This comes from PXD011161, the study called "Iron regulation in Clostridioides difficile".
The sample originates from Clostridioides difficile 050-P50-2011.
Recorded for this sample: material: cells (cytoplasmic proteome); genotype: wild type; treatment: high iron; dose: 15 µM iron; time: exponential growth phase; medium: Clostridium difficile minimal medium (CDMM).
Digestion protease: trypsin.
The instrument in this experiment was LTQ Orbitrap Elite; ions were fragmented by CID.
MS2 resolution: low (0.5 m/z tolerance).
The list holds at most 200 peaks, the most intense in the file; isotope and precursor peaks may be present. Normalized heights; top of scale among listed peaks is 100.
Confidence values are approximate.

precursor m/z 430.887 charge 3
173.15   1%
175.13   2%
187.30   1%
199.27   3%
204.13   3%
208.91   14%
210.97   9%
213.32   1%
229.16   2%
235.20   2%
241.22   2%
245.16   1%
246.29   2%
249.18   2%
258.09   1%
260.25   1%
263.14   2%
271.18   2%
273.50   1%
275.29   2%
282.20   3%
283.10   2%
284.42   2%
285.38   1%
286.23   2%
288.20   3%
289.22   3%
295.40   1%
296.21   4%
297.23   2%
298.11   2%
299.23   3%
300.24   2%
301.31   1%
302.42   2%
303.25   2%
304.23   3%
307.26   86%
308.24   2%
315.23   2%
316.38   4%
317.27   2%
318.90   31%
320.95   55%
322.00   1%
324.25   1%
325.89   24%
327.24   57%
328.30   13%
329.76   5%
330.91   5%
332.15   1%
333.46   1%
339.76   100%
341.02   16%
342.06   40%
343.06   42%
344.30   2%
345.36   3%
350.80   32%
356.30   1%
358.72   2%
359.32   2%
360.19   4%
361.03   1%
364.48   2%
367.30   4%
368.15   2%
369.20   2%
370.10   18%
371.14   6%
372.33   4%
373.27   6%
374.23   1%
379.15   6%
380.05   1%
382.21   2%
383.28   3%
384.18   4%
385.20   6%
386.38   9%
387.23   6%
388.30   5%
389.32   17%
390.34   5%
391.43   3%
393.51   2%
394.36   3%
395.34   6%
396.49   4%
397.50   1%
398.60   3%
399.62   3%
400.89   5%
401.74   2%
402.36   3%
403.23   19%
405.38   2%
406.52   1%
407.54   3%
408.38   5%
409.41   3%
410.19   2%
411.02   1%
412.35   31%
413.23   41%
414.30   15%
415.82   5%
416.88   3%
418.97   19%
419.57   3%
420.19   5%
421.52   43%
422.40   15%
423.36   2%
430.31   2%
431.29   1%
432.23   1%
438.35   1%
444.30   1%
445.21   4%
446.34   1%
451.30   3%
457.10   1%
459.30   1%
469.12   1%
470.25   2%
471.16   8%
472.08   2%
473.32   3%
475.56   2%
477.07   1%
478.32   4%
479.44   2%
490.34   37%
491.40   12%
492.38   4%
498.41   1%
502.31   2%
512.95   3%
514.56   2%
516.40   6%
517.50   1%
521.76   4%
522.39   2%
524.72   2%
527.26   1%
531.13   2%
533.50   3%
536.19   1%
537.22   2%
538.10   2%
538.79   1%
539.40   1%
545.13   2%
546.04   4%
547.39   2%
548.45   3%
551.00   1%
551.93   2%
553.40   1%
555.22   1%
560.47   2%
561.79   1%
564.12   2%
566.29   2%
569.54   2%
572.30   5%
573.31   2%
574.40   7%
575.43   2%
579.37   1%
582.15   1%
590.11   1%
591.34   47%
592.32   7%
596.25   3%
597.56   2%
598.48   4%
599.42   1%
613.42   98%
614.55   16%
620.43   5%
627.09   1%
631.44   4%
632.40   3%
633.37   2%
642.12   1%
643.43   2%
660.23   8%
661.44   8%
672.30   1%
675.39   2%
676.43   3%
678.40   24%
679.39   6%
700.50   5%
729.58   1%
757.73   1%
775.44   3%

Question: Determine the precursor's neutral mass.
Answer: The neutral mass is 1289.639 Da, from (m/z − 1.00728) × 3.

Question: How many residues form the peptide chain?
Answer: 11 amino acid residues.

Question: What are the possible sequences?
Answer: FTDNISPLNNR (very strong)

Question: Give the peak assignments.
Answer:
mz,ion
175.13,y1+
289.22,y2+
307.26,y5++
339.76,b6++
350.80,y6++
386.38,y3-NH3+
403.23,y3+
478.32,b4+
516.40,y4+
517.50,y4+ isotope
591.34,b5+
592.32,b5+ isotope
613.42,y5+
614.55,y5+ isotope
678.40,b6+
679.39,b6+ isotope
700.50,y6+
775.44,b7+

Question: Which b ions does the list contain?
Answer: b4, b5, b6 and b7.

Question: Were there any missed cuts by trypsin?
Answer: Zero missed sites.

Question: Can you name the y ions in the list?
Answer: y1, y2, y3, y4, y5 and y6.